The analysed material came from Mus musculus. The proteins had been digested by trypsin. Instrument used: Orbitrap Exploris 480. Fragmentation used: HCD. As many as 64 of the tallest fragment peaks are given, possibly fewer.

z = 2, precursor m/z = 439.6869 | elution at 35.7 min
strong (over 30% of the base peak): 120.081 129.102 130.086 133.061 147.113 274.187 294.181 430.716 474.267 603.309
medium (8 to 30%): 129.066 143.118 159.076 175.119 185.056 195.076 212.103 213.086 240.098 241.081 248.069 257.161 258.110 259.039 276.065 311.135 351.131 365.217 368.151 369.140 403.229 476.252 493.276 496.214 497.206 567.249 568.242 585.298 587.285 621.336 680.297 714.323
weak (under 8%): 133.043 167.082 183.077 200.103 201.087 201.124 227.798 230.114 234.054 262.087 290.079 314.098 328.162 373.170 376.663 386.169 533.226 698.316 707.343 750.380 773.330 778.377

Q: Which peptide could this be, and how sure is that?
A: DC[Carbamidomethyl]EAEVR (prob. 99%)

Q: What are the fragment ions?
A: 175.119 = y1 | 274.187 = y2 | 403.229 = y3 | 474.267 = y4 | 603.309 = y5 | 276.065 = b2 | 257.161 = y2-NH3 | 585.298 = y5-H2O | 373.170 = y6-H2O^2 | 248.069 = a2 | 133.043 = imm C(cam)